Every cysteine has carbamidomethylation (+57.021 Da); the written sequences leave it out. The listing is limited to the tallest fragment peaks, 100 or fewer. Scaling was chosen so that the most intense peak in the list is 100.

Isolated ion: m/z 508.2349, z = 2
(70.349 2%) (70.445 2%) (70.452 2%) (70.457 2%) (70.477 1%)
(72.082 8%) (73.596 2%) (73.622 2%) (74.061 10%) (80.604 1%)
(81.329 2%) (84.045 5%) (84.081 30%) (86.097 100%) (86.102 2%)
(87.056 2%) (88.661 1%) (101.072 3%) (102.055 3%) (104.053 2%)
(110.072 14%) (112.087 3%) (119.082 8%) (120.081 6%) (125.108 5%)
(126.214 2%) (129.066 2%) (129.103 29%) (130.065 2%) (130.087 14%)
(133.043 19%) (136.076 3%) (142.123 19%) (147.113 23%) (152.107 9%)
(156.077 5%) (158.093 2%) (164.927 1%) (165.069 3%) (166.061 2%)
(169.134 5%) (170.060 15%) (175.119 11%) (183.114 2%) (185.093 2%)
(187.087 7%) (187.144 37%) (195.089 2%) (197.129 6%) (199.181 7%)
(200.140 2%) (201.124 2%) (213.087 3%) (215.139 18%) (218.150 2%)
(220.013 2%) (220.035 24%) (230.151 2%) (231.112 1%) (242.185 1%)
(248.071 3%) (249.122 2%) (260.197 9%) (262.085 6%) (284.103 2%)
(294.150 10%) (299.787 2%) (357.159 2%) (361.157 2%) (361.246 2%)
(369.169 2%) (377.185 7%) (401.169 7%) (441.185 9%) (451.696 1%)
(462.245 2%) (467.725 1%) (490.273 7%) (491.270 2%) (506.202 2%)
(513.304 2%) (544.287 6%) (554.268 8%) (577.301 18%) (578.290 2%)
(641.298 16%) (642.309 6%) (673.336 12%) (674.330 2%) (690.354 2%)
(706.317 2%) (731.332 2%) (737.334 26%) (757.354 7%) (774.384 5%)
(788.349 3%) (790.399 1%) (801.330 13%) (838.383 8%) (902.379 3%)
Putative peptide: LTCSLM[+15.9949]M[+15.9949]K
Confidence: secure
PTMs: oxidation on M6 and oxidation on M7; Mass error: +0.4 ppm; Explained intensity: 59%; Source protein: Small ribosomal subunit protein uS7A (RpS5a, Q24186); Measured neutral mass: 1014.455 Da
Fragment annotation: imm(T) (74.061), imm(K-NH3) (84.081), imm(L/I) (86.097), imm(M) (104.053), y1-H2O (129.103), y1-NH3 (130.087), imm(C(cam)) (133.043), y1 (147.113), a2 (187.144), b2-H2O (197.129), b2 (215.139), y2-CH4SO (230.151), y2 (294.150), b3-H2O (357.159), internal CSL (361.157), y6-CH4SO(2+) (369.169), y3-CH4SO (377.185), y6(2+) (401.169), y3 (441.185), y7(2+) (451.696), y4-CH4SO (490.273), y4 (554.268), y5-CH4SO (577.301), y5 (641.298), y6-CH4SO (737.334), y6 (801.330), y7-CH4SO (838.383), y7 (902.379)

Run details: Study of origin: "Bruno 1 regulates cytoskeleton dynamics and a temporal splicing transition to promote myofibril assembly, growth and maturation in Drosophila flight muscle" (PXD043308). Source organism: Drosophila melanogaster. Conditions of this sample: material: flight muscle. The sample was digested using trypsin. The instrument was Q Exactive HF, and the fragmentation method was HCD.